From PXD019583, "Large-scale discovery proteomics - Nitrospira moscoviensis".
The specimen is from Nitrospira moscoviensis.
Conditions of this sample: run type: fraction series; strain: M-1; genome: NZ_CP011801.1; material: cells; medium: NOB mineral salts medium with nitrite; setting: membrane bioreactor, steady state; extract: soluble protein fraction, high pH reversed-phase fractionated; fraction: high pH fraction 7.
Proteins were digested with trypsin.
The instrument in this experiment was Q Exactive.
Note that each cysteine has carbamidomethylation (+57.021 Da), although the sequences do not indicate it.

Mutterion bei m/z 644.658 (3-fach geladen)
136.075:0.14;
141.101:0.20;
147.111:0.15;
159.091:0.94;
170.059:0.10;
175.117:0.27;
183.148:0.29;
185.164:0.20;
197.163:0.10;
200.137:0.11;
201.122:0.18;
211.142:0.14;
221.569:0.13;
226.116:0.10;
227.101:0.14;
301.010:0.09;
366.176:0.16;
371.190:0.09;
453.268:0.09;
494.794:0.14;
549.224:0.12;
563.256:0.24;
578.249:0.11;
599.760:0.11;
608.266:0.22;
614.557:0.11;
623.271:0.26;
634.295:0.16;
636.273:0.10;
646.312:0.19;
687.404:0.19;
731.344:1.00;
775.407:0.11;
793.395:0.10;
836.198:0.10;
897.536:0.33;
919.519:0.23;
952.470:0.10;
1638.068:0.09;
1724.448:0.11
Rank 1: AKFPELESLWPAGMAER - probable, 90%
Formula: C88H134N22O25S
Calculated monoisotopic mass: 1930.9611 Da
Intensity explained: 39%
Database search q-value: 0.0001
Source protein: inorganic diphosphatase (ppa, A0A0K2GBL8)
Residues: 212-228
Organism: Nitrospira moscoviensis
Measured neutral mass: 1930.952 Da
Assigned peaks:
159.09  imm W
175.12  y1
200.14  b2
226.12  internal PAG
366.18  y7++
563.26  y5
634.30  y6
731.34  y7